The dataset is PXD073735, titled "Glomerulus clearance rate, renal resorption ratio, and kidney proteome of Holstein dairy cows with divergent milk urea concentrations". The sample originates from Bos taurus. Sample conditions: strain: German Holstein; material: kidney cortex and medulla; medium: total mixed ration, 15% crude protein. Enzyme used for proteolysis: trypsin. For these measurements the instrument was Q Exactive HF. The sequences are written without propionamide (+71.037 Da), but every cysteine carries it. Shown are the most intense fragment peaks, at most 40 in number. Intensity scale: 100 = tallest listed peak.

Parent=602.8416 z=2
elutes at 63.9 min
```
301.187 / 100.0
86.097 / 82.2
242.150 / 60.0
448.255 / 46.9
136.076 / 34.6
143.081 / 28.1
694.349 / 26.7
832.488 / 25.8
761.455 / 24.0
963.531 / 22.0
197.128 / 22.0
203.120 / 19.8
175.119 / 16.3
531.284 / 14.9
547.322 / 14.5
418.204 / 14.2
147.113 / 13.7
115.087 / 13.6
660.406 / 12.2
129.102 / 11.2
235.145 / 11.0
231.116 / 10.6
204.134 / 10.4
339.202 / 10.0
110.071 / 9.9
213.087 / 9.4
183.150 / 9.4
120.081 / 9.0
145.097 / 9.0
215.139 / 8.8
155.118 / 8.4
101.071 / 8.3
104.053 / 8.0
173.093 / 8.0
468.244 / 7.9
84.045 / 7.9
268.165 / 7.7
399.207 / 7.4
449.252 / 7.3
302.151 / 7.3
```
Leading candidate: AAVMATLVFPGK
Assignment confidence: 0.99
Mods: none | Precursor error: +0.1 ppm | Share of listed intensity explained: 73% | Bond coverage: 10 of 11 | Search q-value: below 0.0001 | Measured neutral mass: 1203.669 Da | Stretches of unproven order: none
Interpreted peaks:
y1	147.11
y2	204.13
y3	301.19
y4	448.26
y5	547.32
y6	660.41
y7	761.46
y8	832.49
y9	963.53
b2	143.08
b3	242.15
y1-H2O	129.10
a2	115.09
int(AT-CO)	145.10
int(AT)	173.09
int(TL-H2O)	197.13
int(VM-CO)	203.12
int(TL)	215.14
int(VM)	231.12
int(AVM)	302.15
imm L/I	86.10
imm M	104.05
imm F	120.08